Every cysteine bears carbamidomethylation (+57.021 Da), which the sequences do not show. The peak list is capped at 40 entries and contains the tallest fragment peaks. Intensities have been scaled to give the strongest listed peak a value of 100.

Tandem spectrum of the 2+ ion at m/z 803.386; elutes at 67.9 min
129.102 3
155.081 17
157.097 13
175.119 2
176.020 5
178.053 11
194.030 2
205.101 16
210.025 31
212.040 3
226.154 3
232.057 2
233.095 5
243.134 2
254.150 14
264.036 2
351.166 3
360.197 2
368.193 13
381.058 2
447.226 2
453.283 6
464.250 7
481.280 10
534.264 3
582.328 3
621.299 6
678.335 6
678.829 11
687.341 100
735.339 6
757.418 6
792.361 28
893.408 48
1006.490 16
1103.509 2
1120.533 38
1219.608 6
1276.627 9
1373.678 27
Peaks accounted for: internal GV-CO = 129.102; internal PG = 155.081; internal GV = 157.097; y1 = 175.119; a2 = 205.101; b2 = 233.095; internal PGV = 254.150; y3 = 360.197; internal PGVN = 368.193; y4 = 447.226; internal PGVNL = 481.280; y5 = 534.264; internal PGVNLT = 582.328; y6 = 621.299; y14-H2O^2 = 678.335; y14-NH3^2 = 678.829; y14^2 = 687.341; y7 = 735.339; y8 = 792.361; y9 = 893.408; y10 = 1006.490; y11-NH3 = 1103.509; y11 = 1120.533; y12 = 1219.608; y13 = 1276.627; y14 = 1373.678
Proposed peptide: TMPGVNLTGNSSSGQR (very high, 99%)
Formula: C63H108N22O25S
Share of listed intensity explained: 83%
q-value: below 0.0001
Neutral mass: 1604.757 Da
Order taken from the database: T1-M2, G14-Q15

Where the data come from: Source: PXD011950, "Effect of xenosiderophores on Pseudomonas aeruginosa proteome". Source organism: Pseudomonas aeruginosa PAO1. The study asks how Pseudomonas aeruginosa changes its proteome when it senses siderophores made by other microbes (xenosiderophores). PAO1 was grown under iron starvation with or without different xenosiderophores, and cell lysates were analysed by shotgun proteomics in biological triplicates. Recorded for this sample: strain: PAO1; material: cell lysate; medium: iron-starvation medium. Protein cleavage by trypsin. Analysis was carried out on Q Exactive.